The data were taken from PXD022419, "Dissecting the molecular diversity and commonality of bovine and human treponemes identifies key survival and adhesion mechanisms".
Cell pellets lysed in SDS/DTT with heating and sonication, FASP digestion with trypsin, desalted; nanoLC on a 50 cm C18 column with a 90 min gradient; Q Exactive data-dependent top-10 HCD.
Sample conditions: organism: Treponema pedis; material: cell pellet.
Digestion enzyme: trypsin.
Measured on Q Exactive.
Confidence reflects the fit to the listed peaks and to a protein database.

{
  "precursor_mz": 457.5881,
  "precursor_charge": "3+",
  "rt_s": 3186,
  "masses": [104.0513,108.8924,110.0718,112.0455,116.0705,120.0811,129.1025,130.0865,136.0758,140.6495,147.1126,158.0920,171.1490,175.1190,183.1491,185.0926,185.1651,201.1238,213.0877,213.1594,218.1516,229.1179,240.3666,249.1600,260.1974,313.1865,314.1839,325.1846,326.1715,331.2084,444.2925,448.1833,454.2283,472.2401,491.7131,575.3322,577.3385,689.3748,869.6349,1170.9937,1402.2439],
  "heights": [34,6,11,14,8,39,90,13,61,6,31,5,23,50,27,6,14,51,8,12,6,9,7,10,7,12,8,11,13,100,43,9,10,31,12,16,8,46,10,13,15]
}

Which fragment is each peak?
104.0513: immonium M, 158.0920: y1-NH3, 175.1190: y1, 185.0926: DP-CO internal, 201.1238: a2, 213.0877: DP internal, 229.1179: b2, 314.1839: y3-NH3, 325.1846: PLN internal, 326.1715: DPL internal, 331.2084: y3, 444.2925: y4, 454.2283: b4-H2O, 472.2401: b4, 575.3322: y5, 689.3748: y6

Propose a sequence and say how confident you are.
DIKDPLNMIGVR (0.99)

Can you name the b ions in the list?
b2 and b4.

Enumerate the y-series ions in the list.
y1, y3, y4, y5 and y6.